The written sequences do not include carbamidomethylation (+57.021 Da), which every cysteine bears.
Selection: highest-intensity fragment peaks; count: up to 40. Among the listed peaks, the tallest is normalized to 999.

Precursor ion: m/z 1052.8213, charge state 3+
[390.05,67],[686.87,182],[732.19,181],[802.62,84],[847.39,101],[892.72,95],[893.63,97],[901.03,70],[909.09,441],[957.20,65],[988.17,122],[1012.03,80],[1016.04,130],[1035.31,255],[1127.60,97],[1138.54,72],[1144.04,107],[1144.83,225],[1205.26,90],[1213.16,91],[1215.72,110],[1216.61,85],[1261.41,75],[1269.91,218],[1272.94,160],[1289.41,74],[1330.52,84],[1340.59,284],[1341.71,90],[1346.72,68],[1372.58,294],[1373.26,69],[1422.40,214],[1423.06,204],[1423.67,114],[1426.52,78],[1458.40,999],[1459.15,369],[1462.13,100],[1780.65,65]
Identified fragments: y4 (390.05); y8 (732.19); y9 (847.39); y15 (1372.58); y15++ (686.87); y19++ (909.09); y24++ (1144.04); y25++ (1215.72); y26++ (1272.94); y27++ (1330.52); y29++ (1422.40); y30++ (1458.40); b11 (1127.60); b13 (1340.59); b17++ (892.72); b24++ (1213.16); b25++ (1269.91); b13 iso1 (1341.71)
Candidate peptides:
#1 LQAALDDE[Methyl]EAGGRPAM[Oxidation]EPGNGSLDLGGDSAGR - 0.25
Observed mass: 3155.442 Da

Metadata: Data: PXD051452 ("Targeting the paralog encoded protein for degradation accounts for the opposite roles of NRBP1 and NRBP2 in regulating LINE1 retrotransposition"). Source organism: Homo sapiens. CHAPS lysis, anti-NRBP1/2 or IgG immunoprecipitation on Protein G Dynabeads, 4–12% Bis-Tris gel, in-gel trypsin digestion; nanoLC C18 on LTQ Orbitrap XL (TOP5) or Orbitrap Elite (TOP25), data-dependent acquisition. Experimental condition: strain: MCF-7; material: cells; extract: immunoprecipitate, in-gel trypsin digest. The proteins were cleaved with trypsin. Fragments were measured at unit resolution, so match them within 0.5 m/z.